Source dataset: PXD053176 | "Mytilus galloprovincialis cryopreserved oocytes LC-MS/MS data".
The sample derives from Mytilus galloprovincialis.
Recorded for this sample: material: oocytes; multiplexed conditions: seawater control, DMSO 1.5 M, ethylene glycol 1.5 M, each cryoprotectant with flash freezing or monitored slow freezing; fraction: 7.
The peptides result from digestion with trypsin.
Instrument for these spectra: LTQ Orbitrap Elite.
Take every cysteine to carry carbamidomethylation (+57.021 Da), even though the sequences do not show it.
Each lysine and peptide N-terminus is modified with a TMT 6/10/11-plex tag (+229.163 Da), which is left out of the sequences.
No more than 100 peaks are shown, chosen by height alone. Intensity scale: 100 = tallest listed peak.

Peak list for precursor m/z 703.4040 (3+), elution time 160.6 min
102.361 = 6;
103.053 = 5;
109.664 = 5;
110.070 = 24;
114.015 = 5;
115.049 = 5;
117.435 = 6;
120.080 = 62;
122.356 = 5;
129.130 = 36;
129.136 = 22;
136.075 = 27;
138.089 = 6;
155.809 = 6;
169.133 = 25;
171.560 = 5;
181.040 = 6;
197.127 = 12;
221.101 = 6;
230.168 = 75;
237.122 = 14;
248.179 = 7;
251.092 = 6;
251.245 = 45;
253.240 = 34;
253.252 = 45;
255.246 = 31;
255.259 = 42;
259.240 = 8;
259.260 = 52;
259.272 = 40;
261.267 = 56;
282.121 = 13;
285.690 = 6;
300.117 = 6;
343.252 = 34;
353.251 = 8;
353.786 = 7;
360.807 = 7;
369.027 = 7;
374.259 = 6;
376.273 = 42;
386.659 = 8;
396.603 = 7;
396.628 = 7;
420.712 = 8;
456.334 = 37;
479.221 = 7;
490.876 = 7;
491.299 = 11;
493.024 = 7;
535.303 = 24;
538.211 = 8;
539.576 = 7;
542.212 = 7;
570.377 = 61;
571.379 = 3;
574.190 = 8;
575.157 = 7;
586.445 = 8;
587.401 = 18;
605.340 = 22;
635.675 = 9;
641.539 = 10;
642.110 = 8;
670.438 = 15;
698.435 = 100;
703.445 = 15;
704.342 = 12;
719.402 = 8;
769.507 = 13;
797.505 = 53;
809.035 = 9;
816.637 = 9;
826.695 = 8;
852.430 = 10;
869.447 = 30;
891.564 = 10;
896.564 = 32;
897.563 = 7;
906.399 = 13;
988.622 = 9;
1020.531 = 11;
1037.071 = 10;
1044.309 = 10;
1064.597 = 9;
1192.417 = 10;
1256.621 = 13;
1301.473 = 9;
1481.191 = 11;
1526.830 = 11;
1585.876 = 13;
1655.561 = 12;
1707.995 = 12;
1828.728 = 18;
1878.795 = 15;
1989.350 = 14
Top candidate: LLNQVVFPVTYNDK, probability 0.99
Molecular formula: C93[13C]8H160N20[15N]2O26 | Mass error: -8.6 ppm | Explained intensity: 41% | Bonds covered: 10 of 13 | From protein: N-terminal methionine N(alpha)-acetyltransferase NatE (MGAL_10B062498, A0A8B6BVD3) | Location: 72-85 | Organism: Mytilus galloprovincialis | Observed mass: 2107.190 Da
Peak labels: 120.08 is immonium F; 129.13 is tag reporter; 129.14 is tag reporter; 136.08 is immonium Y; 230.17 is tag ion; 343.25 is b_1; 376.27 is y_1; 456.33 is b_2; 491.30 is y_2; 570.38 is b_3; 571.38 is b_3 13C; 605.34 is y_3; 670.44 is a_4; 698.44 is b_4; 769.51 is a_5; 797.51 is b_5; 852.43 is y_5-NH3; 869.45 is y_5; 896.56 is b_6; 897.56 is b_6 13C